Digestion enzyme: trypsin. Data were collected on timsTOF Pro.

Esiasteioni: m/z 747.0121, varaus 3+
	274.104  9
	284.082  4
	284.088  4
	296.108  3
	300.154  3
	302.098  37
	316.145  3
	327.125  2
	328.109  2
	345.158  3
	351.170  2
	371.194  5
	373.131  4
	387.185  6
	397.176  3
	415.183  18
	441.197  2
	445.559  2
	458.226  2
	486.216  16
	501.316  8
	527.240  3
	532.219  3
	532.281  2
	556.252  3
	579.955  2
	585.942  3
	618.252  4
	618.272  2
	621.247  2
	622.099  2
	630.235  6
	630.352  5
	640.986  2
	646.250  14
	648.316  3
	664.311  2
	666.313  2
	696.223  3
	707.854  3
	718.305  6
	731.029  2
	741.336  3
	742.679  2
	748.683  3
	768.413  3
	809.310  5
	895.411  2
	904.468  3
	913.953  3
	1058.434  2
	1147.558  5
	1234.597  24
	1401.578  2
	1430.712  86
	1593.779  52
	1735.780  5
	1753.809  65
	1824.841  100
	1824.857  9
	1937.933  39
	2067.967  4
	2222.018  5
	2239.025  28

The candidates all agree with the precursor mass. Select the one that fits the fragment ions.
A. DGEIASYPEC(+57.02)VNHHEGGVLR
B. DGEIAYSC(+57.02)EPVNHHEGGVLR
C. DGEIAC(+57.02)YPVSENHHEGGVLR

Candidate C.

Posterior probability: 0.99
Peak identities: 274.104: a3, 284.088: b3-H2O, 300.154: internal GEI, 302.098: b3, 345.158: internal IAC(+57.02), 371.194: internal GEIA, 387.185: a4, 397.176: b4-H2O, 415.183: b4, 458.226: a5, 486.216: b5, 501.316: y5, 618.252: a6, 630.352: y6, 646.250: b6, 741.336: precursor-NH3³⁺, 809.310: b7, 904.468: y8, 1147.558: y10, 1234.597: y11, 1430.712: y13, 1593.779: y14, 1735.780: y15-H2O, 1753.809: y15, 1824.841: y16, 1937.933: y17, 2239.025: precursor